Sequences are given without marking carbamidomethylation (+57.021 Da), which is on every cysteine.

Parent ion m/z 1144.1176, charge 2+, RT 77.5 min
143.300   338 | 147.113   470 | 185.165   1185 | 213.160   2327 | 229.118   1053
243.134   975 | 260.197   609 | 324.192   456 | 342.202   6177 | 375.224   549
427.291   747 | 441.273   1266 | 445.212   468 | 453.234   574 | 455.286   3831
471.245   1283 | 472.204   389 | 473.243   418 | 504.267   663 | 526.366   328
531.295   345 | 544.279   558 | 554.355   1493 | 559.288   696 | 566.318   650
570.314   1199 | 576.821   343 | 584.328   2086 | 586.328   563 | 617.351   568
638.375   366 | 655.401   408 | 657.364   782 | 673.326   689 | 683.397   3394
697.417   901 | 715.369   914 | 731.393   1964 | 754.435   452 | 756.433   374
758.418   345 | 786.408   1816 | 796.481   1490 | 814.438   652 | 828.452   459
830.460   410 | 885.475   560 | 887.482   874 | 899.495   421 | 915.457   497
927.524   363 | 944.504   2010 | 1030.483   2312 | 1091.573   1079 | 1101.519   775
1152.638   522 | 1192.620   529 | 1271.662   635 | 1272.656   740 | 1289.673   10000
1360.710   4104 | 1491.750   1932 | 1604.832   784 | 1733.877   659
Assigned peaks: 147.113 (y1), 185.165 (a2), 213.160 (b2), 229.118 (VE internal), 243.134 (EL internal), 260.197 (y2), 324.192 (b3-18), 342.202 (b3), 375.224 (y3), 427.291 (a4), 441.273 (VELV internal), 445.212 (ELMA internal), 455.286 (b4), 471.245 (ELVE internal), 472.204 (NLED internal), 473.243 (VELM internal), 504.267 (y4), 554.355 (b5), 559.288 (PTFGGV internal), 617.351 (y5), 655.401 (a6), 683.397 (b6), 731.393 (y6), 796.481 (b7), 830.460 (y7), 887.482 (y8), 927.524 (b8), 944.504 (y9), 1091.573 (y10), 1192.620 (y11), 1271.662 (y12-18), 1272.656 (y12-17), 1289.673 (y12), 1360.710 (y13), 1491.750 (y14), 1604.832 (y15), 1733.877 (y16)
Peptide candidates:
1. IVELVELMAPTFGGVNLEDIK (99%)
Mods: none | Formula: C104H171N23O32S | Theoretical neutral mass: 2286.2181 Da | Precursor mass error: +1.1 ppm | Bonds covered: 19 of 20 | Taxon: Dehalobacter restrictus | Order taken from the database: I1-V2

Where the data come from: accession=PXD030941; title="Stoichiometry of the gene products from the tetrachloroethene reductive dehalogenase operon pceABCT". Sample: Dehalobacter restrictus. enzyme=trypsin. Fragmentation by HCD; spectra measured on Orbitrap Exploris 480.